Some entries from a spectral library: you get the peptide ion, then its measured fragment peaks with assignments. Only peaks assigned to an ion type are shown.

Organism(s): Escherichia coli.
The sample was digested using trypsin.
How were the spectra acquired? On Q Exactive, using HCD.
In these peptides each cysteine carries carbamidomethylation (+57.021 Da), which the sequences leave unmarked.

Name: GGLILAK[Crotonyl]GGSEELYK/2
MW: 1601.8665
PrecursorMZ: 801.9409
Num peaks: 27
129.103 5 y1-18
130.087 10 y1-17
136.076 5 Y immonium
147.113 14 y1
200.139 8 a3
215.140 4 int. EL-28
228.134 100 b3
243.134 5 int. EL
268.166 4 int. AK[Crotonyl]
310.177 19 y2
311.173 6 int. K[Crotonyl]GG
313.223 39 a4
341.218 56 b4
381.249 4 int. LAK[Crotonyl]
423.258 6 y3
426.307 15 a5
454.305 5 b5
497.344 11 a6
525.341 9 b6
539.774 11 y9(2+)
552.304 6 y4
768.380 5 y6
825.394 17 y7
882.420 79 y8
1078.544 36 y9
1149.581 53 y10
1262.667 43 y11
Assignment confidence: 99%